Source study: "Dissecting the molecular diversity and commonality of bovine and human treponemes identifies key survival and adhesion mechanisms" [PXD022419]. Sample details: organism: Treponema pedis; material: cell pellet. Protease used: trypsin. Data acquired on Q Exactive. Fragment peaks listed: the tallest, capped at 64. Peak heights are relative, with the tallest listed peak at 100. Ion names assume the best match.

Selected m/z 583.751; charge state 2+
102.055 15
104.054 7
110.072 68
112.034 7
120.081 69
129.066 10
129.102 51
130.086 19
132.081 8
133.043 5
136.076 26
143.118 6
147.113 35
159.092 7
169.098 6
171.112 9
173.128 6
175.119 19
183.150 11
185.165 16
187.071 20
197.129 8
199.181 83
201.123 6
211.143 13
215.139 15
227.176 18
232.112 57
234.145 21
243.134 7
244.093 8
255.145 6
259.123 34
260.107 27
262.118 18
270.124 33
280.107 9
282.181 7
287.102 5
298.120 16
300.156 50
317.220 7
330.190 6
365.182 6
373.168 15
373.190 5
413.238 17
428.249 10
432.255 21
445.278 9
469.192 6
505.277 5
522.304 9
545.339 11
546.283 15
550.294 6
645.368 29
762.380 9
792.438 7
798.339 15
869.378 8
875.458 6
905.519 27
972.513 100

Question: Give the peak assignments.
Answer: 147.113 y1; 234.145 y2; 365.182 y3; 798.339 y7; 869.378 y8; 298.120 b2; 129.102 y1-H2O; 130.086 y1-NH3; 280.107 b2-H2O; 270.124 a2; 244.093 int. AGD; 104.054 Imm-M; 120.081 Imm-F; 159.092 Imm-W

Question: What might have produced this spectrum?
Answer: [Gln->pyro-Glu]-QWAGDNFMSK
Probability: 99%

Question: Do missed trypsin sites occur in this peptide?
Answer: None.

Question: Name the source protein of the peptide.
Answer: C_GCAxxG_C_C family protein (TPE_0928, S6A892, Treponema pedis), residues 116 to 125.

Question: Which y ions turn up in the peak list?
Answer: y1, y2, y3, y7 and y8.

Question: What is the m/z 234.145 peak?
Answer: The peak at m/z 234.145 comes from y2, that is, the last 2 residues (SK), charge 1+.